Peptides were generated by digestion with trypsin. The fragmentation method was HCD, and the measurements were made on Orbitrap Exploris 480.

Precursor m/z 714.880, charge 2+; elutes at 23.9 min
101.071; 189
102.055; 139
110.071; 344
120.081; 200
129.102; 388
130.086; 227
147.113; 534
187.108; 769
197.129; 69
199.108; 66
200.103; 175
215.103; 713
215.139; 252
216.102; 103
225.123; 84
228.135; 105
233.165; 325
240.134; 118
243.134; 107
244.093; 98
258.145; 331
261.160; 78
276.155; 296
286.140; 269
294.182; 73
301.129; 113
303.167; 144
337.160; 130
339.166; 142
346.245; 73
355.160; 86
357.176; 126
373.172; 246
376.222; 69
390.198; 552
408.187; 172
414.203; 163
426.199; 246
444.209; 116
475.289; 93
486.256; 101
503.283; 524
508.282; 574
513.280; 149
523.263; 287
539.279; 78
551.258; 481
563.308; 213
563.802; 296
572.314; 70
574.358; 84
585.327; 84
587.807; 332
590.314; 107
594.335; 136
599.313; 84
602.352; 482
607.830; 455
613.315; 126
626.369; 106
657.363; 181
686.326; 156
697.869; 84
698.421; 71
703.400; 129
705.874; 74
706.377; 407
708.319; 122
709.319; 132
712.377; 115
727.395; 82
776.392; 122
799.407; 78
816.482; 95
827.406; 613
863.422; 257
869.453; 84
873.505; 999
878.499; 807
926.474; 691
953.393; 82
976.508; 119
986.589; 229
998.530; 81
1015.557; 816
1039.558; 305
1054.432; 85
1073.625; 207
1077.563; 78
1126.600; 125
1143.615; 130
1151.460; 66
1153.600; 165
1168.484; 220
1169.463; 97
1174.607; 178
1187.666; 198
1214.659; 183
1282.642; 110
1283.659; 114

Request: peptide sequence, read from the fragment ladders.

Taking the precursor at m/z 714.880 with its charge of 2+, we get a neutral mass of 1427.745 Da.

y ions: C-terminus first, starting mass water plus a proton (19.018):
y1 147.113: +128.095 = K
y2 276.155: +129.042 = E
y3 390.198: +114.043 = N
y4 503.283: +113.085 = L/I
y5 602.352: +99.069 = V
y7 878.499: +276.147 = maybe L/I + Y; order not shown
y8 1015.557: +137.058 = H
y9 1143.615: +128.058 = Q
y10 1214.659: +71.044 = A
How far from the last y ion to MH+? 214.09 = maybe D + V; order not shown

b series (read from the N-terminus; start 1.007, a proton):
b2 215.103: +214.096 = maybe D + V; order not shown
b3 286.140: +71.037 = A
b4 414.203: +128.063 = Q
b5 551.258: +137.055 = H
b7 827.406: +276.148 = maybe L/I + Y; order not shown
b8 926.474: +99.068 = V
b9 1039.558: +113.084 = L/I
b10 1153.600: +114.042 = N
b11 1282.642: +129.042 = E
Mass difference, last b ion to MH+ minus H2O: 128.10 = K

These steps get as far as [gap 214.096]AQH[gap 276.148]VLNEK, leaving the gaps open. L = Leu or Ile.

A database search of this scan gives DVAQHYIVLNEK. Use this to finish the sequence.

DV accounts for the 214.096 gap (calc. 214.095).
YI accounts for the 276.148 gap (calc. 276.147).
The whole peptide comes to 1427.741 Da, against 1427.745 measured.

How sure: 0.99
Assignments: immonium Q 101.071; immonium E 102.055; immonium H 110.071; y1-H2O 129.102; y1-NH3 130.086; y1 147.113; a2 187.108; internal-AQ 200.103; b2 215.103; internal-LN 228.135; internal-NE 244.093; a3 258.145; y2 276.155; b3 286.140; internal-HY 301.129; internal-AQH 337.160; y3-NH3 373.172; internal-YIV 376.222; y3 390.198; b4 414.203; y4-NH3 486.256; y4 503.283; y8^2 508.282; internal-HYIV 513.280; a5 523.263; b5 551.258; y9-H2O^2 563.308; y9-NH3^2 563.802; y9^2 572.314; y5-NH3 585.327; y10-NH3^2 599.313; y5 602.352; y10^2 607.830; y11^2 657.363; precursor-H2O^2 705.874; a7 799.407; b7 827.406; y7 878.499; b8 926.474; y8-NH3 998.530; y8 1015.557; b9 1039.558; y9-NH3 1126.600; y9 1143.615; b10 1153.600; y10 1214.659; b11 1282.642
Probably co-isolated: ELNSIGLEVEKAK/2 at m/z 715.40, with b2 243.134; y3 346.245; b3 357.176; b4 444.209; y4 475.289; y5 574.358; y6 703.400; b7 727.395; y7 816.482; y8 873.505; y9 986.589; y10 1073.625; y11 1187.666